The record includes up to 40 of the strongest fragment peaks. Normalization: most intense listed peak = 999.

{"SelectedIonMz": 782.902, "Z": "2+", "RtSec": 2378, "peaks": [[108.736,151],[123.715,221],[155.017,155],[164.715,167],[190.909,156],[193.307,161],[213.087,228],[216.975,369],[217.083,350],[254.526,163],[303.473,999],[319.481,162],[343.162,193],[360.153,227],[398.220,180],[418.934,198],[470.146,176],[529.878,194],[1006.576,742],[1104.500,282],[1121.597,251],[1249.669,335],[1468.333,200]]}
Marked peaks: y9 at 1006.576; b2 at 217.083; y12 at 1249.669; y10 at 1121.597; int. VGAD at 343.162; y3 at 398.220
Likeliest peptide: SEVGADPDVALLHNK, 0.90
Modified residues: none
Elemental formula: C67H109N19O24
Calculated mass: 1563.7893 Da
Intensity explained: 33%
Cleavages seen: 5 of 14
Residues whose order the peaks leave open: S1-E2, G4-A5, P7-L12, H13-K15

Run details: The sample originates from Drosophila melanogaster. Experimental condition: material: cultured cells; medium: Schneider's Drosophila medium; time: 48 h. Digested with trypsin. Recorded with HCD fragmentation (instrument: Q Exactive HF).